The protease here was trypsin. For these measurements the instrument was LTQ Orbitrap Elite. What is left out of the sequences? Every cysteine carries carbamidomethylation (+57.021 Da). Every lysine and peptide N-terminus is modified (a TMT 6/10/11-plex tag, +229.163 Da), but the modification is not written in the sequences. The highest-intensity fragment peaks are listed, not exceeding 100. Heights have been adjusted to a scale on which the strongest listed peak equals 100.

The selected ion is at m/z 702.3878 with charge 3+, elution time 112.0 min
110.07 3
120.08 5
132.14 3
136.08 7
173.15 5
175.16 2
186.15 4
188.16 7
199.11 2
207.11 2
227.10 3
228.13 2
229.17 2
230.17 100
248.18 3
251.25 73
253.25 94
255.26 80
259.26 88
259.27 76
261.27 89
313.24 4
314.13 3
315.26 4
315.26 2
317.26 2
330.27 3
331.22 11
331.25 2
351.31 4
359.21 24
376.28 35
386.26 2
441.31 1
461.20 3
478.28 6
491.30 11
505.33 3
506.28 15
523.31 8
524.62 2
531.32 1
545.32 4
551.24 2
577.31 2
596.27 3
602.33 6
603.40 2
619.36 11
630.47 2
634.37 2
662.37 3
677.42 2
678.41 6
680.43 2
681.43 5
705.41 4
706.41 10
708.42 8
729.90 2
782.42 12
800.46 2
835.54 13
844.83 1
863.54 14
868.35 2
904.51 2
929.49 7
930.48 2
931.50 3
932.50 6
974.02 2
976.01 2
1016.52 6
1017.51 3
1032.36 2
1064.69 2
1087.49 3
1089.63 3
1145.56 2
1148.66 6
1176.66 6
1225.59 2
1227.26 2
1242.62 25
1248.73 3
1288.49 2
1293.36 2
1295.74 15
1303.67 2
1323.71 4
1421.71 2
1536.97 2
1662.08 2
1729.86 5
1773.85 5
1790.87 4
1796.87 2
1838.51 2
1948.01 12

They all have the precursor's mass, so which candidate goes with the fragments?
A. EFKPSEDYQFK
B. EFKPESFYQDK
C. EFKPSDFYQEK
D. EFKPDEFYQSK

B fits best. Tally of matched b and y ions: 9 for A, 16 for B, 7 for C and 7 for D.

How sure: confident
Peak annotations:
m/z 120.08: imm F
m/z 136.08: imm Y
m/z 230.17: whole tag
m/z 314.13: int(PES)
m/z 331.22: a1
m/z 359.21: b1
m/z 376.28: y1
m/z 461.20: int(PESF)
m/z 478.28: a2
m/z 491.30: y2
m/z 506.28: b2
m/z 545.32: b5++
m/z 602.33: y3-NH3
m/z 619.36: y3
m/z 662.37: b7++
m/z 782.42: y4
m/z 835.54: a3
m/z 863.54: b3
m/z 929.49: y5
m/z 1016.52: y6
m/z 1089.63: b5
m/z 1145.56: y7
m/z 1148.66: a6
m/z 1176.66: b6
m/z 1225.59: y8-NH3
m/z 1242.62: y8
m/z 1729.86: b10